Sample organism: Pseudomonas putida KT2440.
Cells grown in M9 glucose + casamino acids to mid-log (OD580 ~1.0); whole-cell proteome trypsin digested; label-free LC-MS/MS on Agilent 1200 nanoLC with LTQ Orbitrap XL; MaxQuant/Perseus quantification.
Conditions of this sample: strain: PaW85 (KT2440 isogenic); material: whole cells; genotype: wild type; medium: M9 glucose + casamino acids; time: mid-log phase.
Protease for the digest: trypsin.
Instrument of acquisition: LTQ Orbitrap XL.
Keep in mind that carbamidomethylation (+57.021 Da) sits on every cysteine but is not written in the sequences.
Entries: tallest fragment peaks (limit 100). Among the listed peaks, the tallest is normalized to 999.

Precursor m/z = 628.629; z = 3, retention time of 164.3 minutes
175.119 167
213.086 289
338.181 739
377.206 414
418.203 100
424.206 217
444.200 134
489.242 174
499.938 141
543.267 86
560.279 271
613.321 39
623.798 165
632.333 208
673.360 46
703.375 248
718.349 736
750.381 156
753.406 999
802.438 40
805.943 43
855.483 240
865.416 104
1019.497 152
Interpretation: GDPDGPVPFHFPAPDYR (prob. 0.90)
Mods: none
Calculated monoisotopic mass: 1882.8638 Da
Explained intensity: 39%
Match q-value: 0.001
Organism: Pseudomonas putida
Peaks accounted for: 175.119 y1; 338.181 y2; 424.206 y7-H2O++; 623.798 y10++; 718.349 y6; 750.381 y13++; 865.416 y7
Probable second peptide in the scan: VAVFTQGPAAEAALAAGADR (3+), giving 418.203 y4; 489.242 y5; 560.279 y6; 673.360 y7; 703.375 b7